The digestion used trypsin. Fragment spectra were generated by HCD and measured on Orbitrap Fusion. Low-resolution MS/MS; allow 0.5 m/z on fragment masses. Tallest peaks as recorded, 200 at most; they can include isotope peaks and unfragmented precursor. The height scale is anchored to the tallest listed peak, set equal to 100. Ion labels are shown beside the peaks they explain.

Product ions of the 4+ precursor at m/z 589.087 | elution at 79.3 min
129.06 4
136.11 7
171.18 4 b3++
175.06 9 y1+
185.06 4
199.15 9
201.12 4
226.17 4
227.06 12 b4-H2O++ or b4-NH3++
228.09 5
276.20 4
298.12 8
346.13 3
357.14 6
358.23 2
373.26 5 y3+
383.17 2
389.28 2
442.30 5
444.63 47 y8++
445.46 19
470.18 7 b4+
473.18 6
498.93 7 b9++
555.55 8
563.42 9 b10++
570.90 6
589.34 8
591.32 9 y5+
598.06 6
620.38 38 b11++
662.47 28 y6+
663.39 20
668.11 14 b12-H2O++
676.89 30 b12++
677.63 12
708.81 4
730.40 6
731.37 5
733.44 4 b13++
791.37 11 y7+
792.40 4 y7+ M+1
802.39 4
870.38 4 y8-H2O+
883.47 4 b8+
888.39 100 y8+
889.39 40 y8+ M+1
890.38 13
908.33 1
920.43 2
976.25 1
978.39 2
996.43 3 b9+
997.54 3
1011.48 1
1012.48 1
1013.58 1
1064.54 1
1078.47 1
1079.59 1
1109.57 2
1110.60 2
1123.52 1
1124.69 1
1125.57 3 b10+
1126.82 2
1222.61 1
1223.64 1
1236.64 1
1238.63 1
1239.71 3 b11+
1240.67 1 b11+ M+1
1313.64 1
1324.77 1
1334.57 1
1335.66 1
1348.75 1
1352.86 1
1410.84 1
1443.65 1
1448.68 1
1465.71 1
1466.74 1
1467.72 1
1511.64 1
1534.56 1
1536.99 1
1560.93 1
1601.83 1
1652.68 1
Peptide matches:
#1 ARLEKGEVLENLIPEAFAVVR, probability 0.99
Modified residues: none
Explained intensity: 64%
Precursor neutral mass: 2352.319 Da
Order not fixed by the main ion series: A1-L3, K5-V8, F17-A18